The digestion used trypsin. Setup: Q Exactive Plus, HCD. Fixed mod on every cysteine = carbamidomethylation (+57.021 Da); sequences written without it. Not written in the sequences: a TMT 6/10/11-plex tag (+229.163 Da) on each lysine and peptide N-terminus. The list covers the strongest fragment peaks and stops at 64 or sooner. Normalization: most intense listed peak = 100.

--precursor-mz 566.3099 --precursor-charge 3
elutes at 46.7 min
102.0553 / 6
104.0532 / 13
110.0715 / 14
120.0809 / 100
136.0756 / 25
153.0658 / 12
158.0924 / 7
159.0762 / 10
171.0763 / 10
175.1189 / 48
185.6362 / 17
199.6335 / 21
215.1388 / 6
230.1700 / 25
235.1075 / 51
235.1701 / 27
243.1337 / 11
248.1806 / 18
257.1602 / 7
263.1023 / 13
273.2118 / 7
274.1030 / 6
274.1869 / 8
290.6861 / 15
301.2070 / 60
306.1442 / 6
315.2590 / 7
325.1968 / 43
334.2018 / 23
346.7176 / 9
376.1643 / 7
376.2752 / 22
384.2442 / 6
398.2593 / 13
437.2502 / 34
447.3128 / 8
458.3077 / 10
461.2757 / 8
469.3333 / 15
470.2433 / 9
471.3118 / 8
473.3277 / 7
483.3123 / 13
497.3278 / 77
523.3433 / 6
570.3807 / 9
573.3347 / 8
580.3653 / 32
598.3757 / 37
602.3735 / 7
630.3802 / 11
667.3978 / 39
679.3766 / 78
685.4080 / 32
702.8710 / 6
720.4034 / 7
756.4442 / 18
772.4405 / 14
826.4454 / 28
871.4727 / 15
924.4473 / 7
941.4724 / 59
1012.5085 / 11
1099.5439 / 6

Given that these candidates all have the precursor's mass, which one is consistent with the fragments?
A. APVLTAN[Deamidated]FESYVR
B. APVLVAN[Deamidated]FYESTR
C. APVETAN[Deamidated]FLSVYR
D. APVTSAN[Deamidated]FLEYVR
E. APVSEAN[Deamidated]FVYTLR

Choose D, APVTSAN[Deamidated]FLEYVR. b and y ions matched: 6 for A, 4 for B, 5 for C, 15 for D and 4 for E.

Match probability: 0.99
Assignments: imm F (120.08) | y5+ (679.38) | b3+ (497.33) | b1+ (301.21) | y7+ (941.47) | int N[Deamidated]F-CO (235.11) | y1+ (175.12) | b5-H2O+ (667.40) | b4+ (598.38) | y3+ (437.25) | b4-H2O+ (580.37) | b5+ (685.41) | y6+ (826.45) | whole tag (230.17) | imm Y (136.08) | b6+ (756.44) | a3+ (469.33) | b7+ (871.47) | b2+ (398.26) | int N[Deamidated]F (263.10) | y8+ (1012.51) | int LE (243.13) | int SA (159.08) | a4+ (570.38) | y2+ (274.19) | y2-NH3+ (257.16) | y1-NH3+ (158.09) | y7-NH3+ (924.45) | a1+ (273.21) | y9+ (1099.54) | imm E (102.06) | int SAN[Deamidated] (274.10) | int LE-CO (215.14)